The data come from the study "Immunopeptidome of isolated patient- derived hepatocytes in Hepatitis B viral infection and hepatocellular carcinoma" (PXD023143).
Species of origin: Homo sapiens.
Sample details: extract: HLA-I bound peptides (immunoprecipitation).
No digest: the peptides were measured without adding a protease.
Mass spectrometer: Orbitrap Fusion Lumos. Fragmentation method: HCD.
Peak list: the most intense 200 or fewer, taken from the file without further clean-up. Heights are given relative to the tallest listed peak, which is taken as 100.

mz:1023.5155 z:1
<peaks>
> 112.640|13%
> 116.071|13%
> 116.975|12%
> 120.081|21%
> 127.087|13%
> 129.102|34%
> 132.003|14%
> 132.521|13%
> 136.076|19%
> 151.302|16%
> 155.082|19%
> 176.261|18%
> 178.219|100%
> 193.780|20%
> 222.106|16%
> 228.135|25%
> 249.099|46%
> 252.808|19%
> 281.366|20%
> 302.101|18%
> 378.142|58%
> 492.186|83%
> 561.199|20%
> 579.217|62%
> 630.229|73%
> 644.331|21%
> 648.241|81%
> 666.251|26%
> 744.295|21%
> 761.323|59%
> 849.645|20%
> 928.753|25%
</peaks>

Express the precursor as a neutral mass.
Computed: 1022.508 Da. Method: (m/z − 1.00728) × 1.

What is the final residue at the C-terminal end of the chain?
The residue is leucine or isoleucine (L/I).

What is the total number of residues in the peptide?
Length: 9 residues.

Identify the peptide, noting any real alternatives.
[-17.0265]-QHENSSLLL (confidence 99%)

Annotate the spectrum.
492.186 b4
648.241 b6-18
579.217 b5
761.323 b7-18
378.142 b3
249.099 b2
666.251 b6

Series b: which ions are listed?
b2, b3, b4, b5 and b6.